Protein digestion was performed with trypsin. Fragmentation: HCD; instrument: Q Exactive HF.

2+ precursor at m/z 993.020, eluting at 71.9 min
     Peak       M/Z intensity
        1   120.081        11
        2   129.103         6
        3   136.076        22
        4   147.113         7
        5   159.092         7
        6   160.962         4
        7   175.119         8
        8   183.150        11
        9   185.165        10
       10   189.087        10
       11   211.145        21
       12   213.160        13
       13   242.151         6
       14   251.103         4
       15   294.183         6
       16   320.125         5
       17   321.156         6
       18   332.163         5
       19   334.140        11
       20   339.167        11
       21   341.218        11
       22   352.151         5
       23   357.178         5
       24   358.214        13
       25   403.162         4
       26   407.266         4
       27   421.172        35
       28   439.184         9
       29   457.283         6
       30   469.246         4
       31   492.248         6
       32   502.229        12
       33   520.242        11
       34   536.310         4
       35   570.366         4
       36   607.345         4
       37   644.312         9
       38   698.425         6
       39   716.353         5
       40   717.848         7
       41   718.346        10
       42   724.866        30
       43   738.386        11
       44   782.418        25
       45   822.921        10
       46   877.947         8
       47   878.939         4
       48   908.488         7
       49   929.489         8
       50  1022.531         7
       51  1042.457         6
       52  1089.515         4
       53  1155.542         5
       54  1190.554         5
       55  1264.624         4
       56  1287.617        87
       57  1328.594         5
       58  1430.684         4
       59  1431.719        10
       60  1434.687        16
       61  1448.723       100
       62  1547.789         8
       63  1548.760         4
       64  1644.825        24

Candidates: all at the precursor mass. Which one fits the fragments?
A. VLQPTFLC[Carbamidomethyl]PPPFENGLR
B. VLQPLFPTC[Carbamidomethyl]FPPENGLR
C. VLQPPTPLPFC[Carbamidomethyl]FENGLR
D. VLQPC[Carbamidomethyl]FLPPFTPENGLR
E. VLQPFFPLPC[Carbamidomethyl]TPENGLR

B. The b and y ion matches total 7 for A, 15 for B, 7 for C, 6 for D and 6 for E.

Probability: 99%
Assignments:
120.081 → Imm-F
175.119 → y(1)
185.165 → a(2)
213.160 → b(2)
341.218 → b(3)
358.214 → internal PLF
644.312 → y(11)++
698.425 → b(6)
717.848 → y(12)++
718.346 → y(12)++ M+1
782.418 → y(7)
822.921 → y(14)++
877.947 → y(15)-H2O++
929.489 → y(8)
1089.515 → y(9)
1190.554 → y(10)
1287.617 → y(11)
1434.687 → y(12)
1547.789 → y(13)
1644.825 → y(14)